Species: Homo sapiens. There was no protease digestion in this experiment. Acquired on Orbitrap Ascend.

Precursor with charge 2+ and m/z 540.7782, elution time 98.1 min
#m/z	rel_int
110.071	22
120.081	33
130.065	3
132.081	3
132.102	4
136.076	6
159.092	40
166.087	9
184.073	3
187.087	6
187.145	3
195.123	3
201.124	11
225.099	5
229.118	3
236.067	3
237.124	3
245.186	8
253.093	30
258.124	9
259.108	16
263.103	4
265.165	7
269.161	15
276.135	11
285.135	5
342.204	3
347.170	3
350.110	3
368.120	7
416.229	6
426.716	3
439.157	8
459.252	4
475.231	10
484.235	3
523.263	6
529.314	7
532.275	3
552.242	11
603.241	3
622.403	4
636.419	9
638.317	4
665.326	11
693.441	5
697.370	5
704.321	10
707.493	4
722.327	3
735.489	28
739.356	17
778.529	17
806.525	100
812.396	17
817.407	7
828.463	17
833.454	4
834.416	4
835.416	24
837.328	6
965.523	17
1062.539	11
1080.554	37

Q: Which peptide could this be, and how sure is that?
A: DHDALLFHL
ID confidence: firm, 99%

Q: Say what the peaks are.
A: 110.071 is imm H, 120.081 is imm F, 132.102 is y1, 225.099 is a2, 253.093 is b2, 269.161 is y2, 350.110 is b3-H2O, 368.120 is b3, 416.229 is y3, 439.157 is b4, 475.231 is b8(2+), 529.314 is y4, 552.242 is b5, 665.326 is b6, 812.396 is b7, 828.463 is y7, 965.523 is y8, 1080.554 is precursor